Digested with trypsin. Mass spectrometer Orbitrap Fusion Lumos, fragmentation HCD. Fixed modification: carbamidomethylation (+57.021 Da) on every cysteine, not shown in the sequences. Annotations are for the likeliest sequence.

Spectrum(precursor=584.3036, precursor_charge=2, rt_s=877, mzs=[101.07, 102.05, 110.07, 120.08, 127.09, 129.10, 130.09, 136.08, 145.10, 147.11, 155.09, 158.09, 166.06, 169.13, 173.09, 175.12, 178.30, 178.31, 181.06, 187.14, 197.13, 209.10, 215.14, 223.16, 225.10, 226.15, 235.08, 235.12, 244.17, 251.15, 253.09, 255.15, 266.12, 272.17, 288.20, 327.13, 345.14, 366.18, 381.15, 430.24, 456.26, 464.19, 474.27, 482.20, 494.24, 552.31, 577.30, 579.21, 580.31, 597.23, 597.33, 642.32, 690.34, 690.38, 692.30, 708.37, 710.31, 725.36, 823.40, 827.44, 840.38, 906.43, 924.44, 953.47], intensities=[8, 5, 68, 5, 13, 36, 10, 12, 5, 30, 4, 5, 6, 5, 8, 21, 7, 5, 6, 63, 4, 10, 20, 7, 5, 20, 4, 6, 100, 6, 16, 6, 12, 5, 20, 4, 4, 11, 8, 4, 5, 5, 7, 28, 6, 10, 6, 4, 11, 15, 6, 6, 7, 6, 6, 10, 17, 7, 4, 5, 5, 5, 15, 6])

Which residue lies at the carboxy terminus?
Lysine, i.e. K.

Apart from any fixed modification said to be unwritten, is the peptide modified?
No reportable modification.

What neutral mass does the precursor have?
A neutral mass of 1166.593 Da follows from (m/z − 1.00728) × 2.

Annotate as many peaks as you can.
  101.07 imm(Q)
  110.07 imm(H)
  129.10 y1-18
  130.09 y1-17
  147.11 y1
  187.14 a2
  197.13 b2-18
  215.14 b2
  225.10 DH-28 internal
  226.15 y2-18
  244.17 y2
  253.09 DH internal
  266.12 HQ internal
  327.13 QTD-18 internal
  345.14 QTD internal
  366.18 LDH internal
  381.15 DHQ internal
  482.20 DHQT internal
  494.24 LDHQ internal
  552.31 a5
  580.31 b5
  708.37 b6
  725.36 y6
  840.38 y7
  906.43 b8-18
  924.44 b8
  953.47 y8

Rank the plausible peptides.
TLLDHQTDPK
Posterior probability: 99%